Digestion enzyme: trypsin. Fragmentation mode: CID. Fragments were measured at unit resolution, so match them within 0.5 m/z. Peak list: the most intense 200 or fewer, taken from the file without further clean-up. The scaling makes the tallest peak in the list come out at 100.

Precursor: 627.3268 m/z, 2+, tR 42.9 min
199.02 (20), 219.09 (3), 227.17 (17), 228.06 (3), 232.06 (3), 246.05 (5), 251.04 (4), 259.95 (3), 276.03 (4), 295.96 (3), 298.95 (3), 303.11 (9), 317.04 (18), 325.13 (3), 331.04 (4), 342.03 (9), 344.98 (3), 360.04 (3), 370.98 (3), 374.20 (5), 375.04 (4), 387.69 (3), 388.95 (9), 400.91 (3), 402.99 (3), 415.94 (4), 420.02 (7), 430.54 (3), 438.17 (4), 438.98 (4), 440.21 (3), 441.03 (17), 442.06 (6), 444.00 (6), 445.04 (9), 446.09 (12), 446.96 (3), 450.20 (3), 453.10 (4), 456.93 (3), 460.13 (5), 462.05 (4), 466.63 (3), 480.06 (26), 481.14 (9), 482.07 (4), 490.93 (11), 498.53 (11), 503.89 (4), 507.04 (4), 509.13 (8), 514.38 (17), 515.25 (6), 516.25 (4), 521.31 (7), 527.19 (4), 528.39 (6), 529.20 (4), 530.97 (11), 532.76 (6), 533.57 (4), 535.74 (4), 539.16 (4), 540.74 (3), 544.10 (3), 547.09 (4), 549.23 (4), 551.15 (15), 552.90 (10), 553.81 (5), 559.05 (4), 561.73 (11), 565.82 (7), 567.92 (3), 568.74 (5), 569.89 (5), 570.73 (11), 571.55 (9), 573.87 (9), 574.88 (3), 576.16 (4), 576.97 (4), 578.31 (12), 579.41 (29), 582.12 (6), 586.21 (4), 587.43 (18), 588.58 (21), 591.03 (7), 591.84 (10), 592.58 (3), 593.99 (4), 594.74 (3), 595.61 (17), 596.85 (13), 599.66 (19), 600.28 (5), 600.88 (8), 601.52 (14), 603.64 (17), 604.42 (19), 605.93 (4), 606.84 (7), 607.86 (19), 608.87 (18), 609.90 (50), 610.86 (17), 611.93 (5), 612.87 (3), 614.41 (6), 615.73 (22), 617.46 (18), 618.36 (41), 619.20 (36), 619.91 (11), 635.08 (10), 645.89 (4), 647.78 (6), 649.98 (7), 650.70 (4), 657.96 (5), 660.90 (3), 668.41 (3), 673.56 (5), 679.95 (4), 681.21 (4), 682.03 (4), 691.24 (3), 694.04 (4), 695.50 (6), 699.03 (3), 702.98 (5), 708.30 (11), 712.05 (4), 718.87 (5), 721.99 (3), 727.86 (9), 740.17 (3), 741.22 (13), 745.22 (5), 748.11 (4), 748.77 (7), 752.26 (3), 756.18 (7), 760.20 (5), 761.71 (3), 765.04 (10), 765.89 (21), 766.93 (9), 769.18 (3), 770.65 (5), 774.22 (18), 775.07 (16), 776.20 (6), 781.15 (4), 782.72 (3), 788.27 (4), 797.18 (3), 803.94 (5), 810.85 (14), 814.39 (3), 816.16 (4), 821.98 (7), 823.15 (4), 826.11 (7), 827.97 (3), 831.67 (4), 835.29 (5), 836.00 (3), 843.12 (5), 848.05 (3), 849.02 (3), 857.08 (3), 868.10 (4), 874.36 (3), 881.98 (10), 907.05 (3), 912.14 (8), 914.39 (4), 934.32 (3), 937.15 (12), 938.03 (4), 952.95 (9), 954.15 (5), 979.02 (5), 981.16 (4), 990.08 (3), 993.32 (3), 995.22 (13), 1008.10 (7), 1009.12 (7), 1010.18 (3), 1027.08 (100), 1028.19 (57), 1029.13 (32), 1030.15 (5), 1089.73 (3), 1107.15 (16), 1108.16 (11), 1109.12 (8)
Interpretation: LIDDM[+15.9949]VAYAVK (near certain)
Mods: oxidation on M5 | Molecular formula: C56H92N12O18S | Precursor error: +1.4 ppm | Bond coverage: 7 of 10 | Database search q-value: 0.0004 | Neutral mass: 1252.639 Da | Stretches of unproven order: D4-V6, V10-K11
Ions assigned:
- a2, 199.02
- b2, 227.17
- y2, 246.05
- y3, 317.04
- b3, 342.03
- y4, 480.06
- y4 iso1, 481.14
- y9++, 514.38
- y5, 551.15
- y10++, 570.73
- prec-H2O++, 618.36
- b7, 774.22
- y8, 912.14
- b8, 937.15
- b8 iso1, 938.03
- y9, 1027.08
- y9 iso1, 1028.19